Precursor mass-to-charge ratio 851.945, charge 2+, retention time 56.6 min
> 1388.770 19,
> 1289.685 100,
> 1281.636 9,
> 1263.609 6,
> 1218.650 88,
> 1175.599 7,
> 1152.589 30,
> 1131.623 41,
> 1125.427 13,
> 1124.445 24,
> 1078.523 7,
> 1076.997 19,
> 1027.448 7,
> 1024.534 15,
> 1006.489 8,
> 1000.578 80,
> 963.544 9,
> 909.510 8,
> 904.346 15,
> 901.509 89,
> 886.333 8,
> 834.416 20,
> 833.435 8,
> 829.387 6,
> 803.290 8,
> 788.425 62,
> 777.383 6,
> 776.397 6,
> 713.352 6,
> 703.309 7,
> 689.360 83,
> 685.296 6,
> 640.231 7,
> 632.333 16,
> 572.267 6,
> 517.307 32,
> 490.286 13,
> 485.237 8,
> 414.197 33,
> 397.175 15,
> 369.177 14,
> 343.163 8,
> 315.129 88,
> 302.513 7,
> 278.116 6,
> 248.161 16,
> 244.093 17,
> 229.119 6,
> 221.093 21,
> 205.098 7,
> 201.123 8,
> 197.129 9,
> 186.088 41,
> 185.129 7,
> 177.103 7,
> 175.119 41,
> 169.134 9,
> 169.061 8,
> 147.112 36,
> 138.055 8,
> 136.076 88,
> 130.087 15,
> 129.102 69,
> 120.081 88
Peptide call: ANEVASMVLVGDVKDR (0.99)
Bond coverage: 12 of 15; Residues whose order the peaks leave open: A1-N2, V13-D15
Identified fragments: y(1) at 175.119, y(4) at 517.307, y(5) at 632.333, y(6) at 689.360, y(7) at 788.425, y(8) at 901.509, y(9) at 1000.578, y(10) at 1131.623, y(11) at 1218.650, y(12) at 1289.685, y(13) at 1388.770, b(2) at 186.088, b(3) at 315.129, b(4) at 414.197, b(5) at 485.237, b(6) at 572.267, b(7) at 703.309, b(2)-NH3 at 169.061, b(4)-NH3 at 397.175, b(7)-H2O at 685.296, int. EV-CO at 201.123, int. EV at 229.119, int. NE at 244.093, int. NEV at 343.163

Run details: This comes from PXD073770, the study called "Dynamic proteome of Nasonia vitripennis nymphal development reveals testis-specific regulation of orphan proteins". Origin (species): Nasonia vitripennis. Digestion was done with trypsin. The instrument was Q Exactive HF.